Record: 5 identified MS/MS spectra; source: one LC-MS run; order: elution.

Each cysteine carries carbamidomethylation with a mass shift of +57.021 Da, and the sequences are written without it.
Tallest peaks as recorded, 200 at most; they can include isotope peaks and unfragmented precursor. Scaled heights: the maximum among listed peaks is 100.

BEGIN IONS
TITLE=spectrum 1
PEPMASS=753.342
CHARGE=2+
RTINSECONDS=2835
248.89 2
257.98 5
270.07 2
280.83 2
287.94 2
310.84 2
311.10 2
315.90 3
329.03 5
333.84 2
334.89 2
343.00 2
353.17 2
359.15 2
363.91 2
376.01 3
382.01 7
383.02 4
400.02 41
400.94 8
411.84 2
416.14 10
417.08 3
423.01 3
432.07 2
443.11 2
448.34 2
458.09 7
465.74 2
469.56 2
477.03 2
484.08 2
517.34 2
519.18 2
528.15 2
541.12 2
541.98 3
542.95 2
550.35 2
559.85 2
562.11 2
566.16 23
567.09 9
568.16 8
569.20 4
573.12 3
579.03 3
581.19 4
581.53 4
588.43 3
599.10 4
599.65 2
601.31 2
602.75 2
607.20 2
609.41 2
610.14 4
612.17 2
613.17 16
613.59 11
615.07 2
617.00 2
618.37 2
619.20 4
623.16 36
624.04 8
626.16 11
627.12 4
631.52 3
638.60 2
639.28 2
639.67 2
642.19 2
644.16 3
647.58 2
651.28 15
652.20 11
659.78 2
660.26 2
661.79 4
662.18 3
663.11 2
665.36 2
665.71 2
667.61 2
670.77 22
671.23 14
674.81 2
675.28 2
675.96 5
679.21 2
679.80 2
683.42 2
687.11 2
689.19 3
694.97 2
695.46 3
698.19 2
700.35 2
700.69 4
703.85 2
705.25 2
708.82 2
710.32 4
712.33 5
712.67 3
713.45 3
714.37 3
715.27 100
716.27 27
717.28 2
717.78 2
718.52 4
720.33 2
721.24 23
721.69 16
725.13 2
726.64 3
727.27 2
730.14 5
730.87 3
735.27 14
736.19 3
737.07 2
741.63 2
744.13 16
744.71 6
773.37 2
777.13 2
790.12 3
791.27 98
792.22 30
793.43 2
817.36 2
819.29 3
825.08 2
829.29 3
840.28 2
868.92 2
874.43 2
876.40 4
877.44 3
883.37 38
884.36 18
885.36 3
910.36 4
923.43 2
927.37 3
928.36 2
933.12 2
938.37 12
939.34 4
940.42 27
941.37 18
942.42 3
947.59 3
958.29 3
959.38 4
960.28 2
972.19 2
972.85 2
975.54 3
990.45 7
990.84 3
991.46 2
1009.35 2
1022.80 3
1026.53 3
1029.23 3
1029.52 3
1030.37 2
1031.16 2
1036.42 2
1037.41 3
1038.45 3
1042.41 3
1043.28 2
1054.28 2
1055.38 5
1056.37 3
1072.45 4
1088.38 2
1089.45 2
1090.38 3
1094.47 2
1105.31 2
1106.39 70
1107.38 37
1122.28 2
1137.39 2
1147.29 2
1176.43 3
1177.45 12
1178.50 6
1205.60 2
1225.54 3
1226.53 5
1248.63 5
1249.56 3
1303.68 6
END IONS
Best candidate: KEAAPAM(+15.99)PAGPGMDF - firm
Elemental formula: C65H100N16O21S2
Bond coverage: 10 of 14
From protein: Chaperonin GroEL (groL, A0A7Y2W4X6)
Observed mass: 1504.669 Da
Residues whose order the peaks leave open: K1-A3, P5-A6, P8-A9
Annotation: y5 = 566.16 | y6 = 623.16 | y8 = 791.27 | y9 = 938.37 | y11 = 1106.39 | y12 = 1177.45 | b3 = 329.03 | b4 = 400.02 | b7 = 715.27 | b9 = 883.37 | b10 = 940.42 | b11 = 1037.41 | b12 = 1094.47 | b13 = 1225.54 | b13^2 = 613.17 | b14^2 = 670.77 | b3-18 = 311.10 | precursor-18^2 = 744.13 | b4 13C = 400.94 | y5 13C = 567.09 | y6 13C = 624.04 | b7 13C = 716.27 | y8 13C = 792.22 | b9 13C = 884.36 | y9 13C = 939.34 | b10 13C = 941.37 | b11 13C = 1038.45 | y11 13C = 1107.38 | y12 13C = 1178.50

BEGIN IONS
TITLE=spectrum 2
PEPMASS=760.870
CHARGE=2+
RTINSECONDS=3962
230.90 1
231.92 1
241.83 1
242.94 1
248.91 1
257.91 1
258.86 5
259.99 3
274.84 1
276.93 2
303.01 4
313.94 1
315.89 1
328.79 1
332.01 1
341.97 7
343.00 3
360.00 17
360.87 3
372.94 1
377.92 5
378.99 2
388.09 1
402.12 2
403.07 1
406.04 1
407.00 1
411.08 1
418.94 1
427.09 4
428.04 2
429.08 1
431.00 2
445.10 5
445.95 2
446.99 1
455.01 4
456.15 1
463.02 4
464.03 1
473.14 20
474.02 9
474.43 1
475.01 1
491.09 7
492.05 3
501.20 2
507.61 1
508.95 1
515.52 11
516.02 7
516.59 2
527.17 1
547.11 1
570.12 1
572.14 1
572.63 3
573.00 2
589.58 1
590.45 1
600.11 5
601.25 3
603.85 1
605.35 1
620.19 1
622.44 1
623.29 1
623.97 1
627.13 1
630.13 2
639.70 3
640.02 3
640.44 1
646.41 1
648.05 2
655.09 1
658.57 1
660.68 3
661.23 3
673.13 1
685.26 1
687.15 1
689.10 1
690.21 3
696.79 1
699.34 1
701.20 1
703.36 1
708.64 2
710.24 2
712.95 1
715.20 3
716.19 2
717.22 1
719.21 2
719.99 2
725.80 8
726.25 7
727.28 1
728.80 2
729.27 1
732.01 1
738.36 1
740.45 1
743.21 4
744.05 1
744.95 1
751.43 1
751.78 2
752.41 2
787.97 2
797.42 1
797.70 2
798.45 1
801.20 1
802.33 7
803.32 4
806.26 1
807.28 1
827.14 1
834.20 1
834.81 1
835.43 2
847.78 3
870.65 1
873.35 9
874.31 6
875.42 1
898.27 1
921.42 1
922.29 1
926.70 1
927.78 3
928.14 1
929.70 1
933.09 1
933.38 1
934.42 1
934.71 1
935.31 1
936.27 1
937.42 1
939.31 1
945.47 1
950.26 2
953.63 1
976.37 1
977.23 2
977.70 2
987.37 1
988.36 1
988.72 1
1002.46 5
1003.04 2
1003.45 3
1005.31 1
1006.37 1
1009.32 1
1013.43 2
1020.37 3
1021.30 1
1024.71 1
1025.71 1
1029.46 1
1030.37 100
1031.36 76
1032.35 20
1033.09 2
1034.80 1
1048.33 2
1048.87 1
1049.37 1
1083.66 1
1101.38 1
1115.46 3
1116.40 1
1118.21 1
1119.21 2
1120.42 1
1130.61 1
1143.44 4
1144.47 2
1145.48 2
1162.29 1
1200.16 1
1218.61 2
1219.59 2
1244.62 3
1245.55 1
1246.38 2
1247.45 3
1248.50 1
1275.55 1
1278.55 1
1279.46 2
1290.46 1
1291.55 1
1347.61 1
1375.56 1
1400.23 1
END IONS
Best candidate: EFTIPMSDPEVQK - good
Elemental formula: C67H105N15O23S
Bond coverage: 6 of 12
Observed mass: 1519.725 Da
Residues whose order the peaks leave open: E1-F2, P5-M6, P9-K13
Annotation: y5 = 600.11 | y6 = 715.20 | y7 = 802.33 | y9 = 1030.37 | y9^2 = 515.52 | y10 = 1143.44 | y11 = 1244.62 | b3 = 377.92 | b4 = 491.09 | b6 = 719.21 | b2-18 = 258.86 | b3-18 = 360.00 | b4-18 = 473.14 | a4 = 463.02 | precursor-18^2 = 751.78 | b3-18 13C = 360.87 | b4 13C = 492.05 | y7 13C = 803.32 | y9 13C = 1031.36 | y10 13C = 1144.47 | y11 13C = 1245.55

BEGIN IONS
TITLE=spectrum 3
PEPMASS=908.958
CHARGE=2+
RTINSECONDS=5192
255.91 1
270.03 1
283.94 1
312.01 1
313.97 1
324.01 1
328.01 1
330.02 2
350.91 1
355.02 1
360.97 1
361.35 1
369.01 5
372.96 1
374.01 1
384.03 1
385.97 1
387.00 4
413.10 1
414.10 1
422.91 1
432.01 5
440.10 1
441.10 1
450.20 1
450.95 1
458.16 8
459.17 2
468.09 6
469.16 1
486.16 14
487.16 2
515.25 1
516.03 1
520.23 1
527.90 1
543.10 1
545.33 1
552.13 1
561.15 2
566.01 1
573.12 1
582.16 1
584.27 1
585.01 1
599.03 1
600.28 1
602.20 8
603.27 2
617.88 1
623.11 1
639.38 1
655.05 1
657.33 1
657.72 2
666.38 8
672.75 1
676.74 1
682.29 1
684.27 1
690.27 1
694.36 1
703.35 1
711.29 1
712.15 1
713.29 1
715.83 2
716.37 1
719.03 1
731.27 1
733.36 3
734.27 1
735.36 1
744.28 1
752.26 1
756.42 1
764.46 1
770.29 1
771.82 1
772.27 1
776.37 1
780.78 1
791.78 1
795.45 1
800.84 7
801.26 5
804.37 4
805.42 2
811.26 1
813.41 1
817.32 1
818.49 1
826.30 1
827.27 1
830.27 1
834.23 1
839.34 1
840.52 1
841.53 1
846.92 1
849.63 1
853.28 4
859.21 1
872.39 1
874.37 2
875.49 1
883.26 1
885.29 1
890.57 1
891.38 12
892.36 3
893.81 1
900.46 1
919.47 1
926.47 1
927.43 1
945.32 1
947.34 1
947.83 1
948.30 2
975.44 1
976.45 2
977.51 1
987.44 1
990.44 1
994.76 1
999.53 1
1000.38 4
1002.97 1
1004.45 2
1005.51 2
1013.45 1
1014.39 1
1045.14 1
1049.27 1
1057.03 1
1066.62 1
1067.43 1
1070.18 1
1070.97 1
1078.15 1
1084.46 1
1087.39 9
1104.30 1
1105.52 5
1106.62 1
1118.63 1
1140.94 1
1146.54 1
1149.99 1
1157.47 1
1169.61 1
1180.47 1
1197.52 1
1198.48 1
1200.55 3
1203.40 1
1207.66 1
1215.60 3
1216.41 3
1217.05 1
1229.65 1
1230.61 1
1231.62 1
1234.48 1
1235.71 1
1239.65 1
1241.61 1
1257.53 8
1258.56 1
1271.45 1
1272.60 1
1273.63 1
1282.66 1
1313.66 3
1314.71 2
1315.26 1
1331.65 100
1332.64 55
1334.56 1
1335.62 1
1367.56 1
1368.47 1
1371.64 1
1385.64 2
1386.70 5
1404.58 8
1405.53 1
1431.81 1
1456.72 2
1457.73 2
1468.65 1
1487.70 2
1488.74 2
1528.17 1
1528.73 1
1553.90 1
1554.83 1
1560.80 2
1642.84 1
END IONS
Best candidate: SELGVPETLSAMGIAADR - firm
Elemental formula: C76H129N21O28S
Bond coverage: 10 of 17
Observed mass: 1815.901 Da
Residues whose order the peaks leave open: S1-E2, L3-G4, P6-E7, G13-I14, A15-R18
Annotation: y6 = 602.20 | y7 = 733.36 | y8 = 804.37 | y9 = 891.38 | y10 = 1004.45 | y11 = 1105.52 | y13 = 1331.65 | y13^2 = 666.38 | y14^2 = 715.83 | y16^2 = 800.84 | b4 = 387.00 | b5 = 486.16 | b12 = 1215.60 | b14 = 1385.64 | y11-18 = 1087.39 | y13-18 = 1313.66 | b4-18 = 369.01 | b5-18 = 468.09 | a5 = 458.16 | b5-18 13C = 469.16 | b5 13C = 487.16 | y6 13C = 603.27 | y7 13C = 734.27 | y8 13C = 805.42 | y9 13C = 892.36 | y10 13C = 1005.51 | y11 13C = 1106.62 | b12 13C = 1216.41 | y13-18 13C = 1314.71 | y13 13C = 1332.64

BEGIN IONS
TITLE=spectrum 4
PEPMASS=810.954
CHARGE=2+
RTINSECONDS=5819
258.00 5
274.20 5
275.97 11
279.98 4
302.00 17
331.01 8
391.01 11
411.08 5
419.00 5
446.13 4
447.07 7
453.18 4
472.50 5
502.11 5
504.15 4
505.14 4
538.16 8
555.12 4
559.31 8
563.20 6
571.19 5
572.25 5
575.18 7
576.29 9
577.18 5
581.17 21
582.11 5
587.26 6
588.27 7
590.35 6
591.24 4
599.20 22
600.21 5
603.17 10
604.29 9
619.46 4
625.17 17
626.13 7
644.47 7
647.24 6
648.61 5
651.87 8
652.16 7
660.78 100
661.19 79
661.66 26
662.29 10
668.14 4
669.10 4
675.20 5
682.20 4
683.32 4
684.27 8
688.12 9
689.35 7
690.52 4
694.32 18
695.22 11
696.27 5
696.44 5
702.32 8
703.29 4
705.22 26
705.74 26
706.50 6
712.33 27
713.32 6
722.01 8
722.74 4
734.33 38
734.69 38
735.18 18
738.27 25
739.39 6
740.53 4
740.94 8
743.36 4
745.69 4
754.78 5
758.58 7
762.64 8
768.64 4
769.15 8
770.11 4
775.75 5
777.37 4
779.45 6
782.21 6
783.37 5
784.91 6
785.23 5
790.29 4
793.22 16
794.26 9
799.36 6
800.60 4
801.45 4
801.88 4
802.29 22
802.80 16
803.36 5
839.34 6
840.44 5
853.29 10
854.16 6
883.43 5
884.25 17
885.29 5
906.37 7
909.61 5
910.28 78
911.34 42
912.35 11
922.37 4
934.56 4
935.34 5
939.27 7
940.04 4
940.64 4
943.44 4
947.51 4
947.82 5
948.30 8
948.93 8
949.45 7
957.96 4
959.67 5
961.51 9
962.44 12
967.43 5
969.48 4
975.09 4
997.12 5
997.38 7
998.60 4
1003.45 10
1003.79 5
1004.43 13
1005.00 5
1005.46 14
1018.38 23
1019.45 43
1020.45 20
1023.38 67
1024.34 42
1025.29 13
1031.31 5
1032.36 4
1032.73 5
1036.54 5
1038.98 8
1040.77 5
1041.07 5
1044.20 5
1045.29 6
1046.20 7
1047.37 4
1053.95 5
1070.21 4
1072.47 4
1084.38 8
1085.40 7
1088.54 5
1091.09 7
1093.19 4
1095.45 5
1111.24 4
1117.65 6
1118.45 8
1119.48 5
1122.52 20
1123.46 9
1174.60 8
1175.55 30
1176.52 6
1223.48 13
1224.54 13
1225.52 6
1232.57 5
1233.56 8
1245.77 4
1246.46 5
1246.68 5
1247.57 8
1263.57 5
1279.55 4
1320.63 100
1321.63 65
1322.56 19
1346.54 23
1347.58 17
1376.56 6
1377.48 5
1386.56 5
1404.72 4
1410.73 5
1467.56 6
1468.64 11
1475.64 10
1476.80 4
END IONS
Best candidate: VLYAGVGCITDLIVK - good
Elemental formula: C74H125N17O21S
Bond coverage: 5 of 14
Observed mass: 1619.893 Da
Residues whose order the peaks leave open: V1-L2, Y3-A4, C8-K15
Annotation: y8 = 961.51 | y9 = 1018.38 | y10 = 1117.65 | y10^2 = 559.31 | y11 = 1174.60 | y13^2 = 705.22 | b6 = 603.17

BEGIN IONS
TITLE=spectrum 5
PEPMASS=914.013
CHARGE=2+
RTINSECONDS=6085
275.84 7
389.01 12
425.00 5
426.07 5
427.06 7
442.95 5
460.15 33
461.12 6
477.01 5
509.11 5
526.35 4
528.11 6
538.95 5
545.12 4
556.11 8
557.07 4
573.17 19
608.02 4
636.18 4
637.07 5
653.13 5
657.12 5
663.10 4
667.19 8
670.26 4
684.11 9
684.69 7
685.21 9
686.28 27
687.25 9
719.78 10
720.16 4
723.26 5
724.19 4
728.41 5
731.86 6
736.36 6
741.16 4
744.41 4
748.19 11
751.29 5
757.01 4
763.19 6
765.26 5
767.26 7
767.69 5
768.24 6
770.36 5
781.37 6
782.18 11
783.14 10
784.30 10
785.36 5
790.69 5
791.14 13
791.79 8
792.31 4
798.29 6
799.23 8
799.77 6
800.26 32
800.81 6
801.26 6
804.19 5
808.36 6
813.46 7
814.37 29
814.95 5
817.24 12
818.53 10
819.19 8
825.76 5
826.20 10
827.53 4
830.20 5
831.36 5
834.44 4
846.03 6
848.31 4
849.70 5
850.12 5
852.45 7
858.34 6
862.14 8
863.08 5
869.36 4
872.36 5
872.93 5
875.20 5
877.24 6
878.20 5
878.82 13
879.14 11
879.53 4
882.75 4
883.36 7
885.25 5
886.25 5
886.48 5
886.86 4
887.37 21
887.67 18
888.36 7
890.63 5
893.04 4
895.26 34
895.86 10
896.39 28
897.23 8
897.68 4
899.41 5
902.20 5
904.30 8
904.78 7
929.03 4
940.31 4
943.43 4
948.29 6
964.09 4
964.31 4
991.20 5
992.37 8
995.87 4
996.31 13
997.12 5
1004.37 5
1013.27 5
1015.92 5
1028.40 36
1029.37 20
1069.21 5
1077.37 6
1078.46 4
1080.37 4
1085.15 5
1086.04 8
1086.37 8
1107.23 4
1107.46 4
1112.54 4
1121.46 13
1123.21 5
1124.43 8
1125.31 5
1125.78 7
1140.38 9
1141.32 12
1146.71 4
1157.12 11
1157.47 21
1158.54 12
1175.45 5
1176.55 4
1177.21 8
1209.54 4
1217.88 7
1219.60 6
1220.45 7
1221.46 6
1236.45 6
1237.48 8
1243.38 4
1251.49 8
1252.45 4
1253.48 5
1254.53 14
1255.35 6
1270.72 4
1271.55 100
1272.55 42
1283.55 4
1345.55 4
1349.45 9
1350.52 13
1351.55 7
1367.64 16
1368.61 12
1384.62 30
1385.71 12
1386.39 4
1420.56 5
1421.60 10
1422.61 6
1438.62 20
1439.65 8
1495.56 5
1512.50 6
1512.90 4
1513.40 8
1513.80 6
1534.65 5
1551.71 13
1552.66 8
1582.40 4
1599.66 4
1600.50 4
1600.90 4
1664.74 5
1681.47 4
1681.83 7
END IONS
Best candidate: LNSQINELTQLLALEK - firm
Elemental formula: C80H139N21O27
Bond coverage: 11 of 15
Observed mass: 1826.011 Da
Residues whose order the peaks leave open: L1-N2, S3-Q4, L8-T9, E15-K16
Annotation: y3 = 389.01 | y4 = 460.15 | y5 = 573.17 | y6 = 686.28 | y7 = 814.37 | y9 = 1028.40 | y10 = 1157.47 | y11 = 1271.55 | y12 = 1384.62 | y14 = 1599.66 | y14^2 = 800.26 | b5 = 556.11 | b6 = 670.26 | b7 = 799.23 | b10 = 1141.32 | b11 = 1254.53 | b12 = 1367.64 | b13 = 1438.62 | b14 = 1551.71 | b4-18 = 425.00 | b4-17 = 426.07 | b6-17 = 653.13 | b7-17 = 782.18 | b8-17 = 895.26 | b9-17 = 996.31 | b10-17 = 1124.43 | b11-17 = 1237.48 | b12-17 = 1350.52 | b13-17 = 1421.60 | b14-17 = 1534.65 | y4 13C = 461.12 | b5 13C = 557.07 | y6 13C = 687.25 | b9-17 13C = 997.12 | y9 13C = 1029.37 | b10-17 13C = 1125.31 | y10 13C = 1158.54 | b11 13C = 1255.35 | y11 13C = 1272.55 | b12-17 13C = 1351.55 | b12 13C = 1368.61 | y12 13C = 1385.71 | b13-17 13C = 1422.61 | b13 13C = 1439.65 | b14 13C = 1552.66 | y14 13C = 1600.50

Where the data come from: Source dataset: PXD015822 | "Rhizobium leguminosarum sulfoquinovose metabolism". The sample is from Rhizobium cf. leguminosarum. Experimental condition: material: whole cell lysate; treatment: sulfoquinovose. Digestion protease: trypsin. How were the spectra acquired? On LTQ Orbitrap Elite, using CID. The fragment scans are low resolution (about ±0.5 m/z).